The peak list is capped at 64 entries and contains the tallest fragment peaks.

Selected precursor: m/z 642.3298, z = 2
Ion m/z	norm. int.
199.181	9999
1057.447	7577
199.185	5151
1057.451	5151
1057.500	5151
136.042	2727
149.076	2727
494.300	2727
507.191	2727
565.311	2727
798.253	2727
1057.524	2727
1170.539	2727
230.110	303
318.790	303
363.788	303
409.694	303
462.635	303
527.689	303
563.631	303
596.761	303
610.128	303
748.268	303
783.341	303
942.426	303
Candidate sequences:
1. LIDDM(+31.99)VAYALK (about even)
Peak assignments: {"494.300": "y4", "942.426": "y8", "1057.500": "y9", "1170.539": "y10", "199.181": "a2"}

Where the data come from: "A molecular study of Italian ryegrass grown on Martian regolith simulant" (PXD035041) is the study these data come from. Sample: Lolium multiflorum. Italian ryegrass (Lolium multiflorum) was grown for 14 days on normal soil or on a Martian regolith simulant (MMS-1) to study molecular responses. Leaf and root proteomes were profiled in three biological replicates per condition, alongside gene expression, microscopy and soil analyses. Conditions of this sample: material: root. Peptides were produced with trypsin as the protease. Instrument: TripleTOF 6600.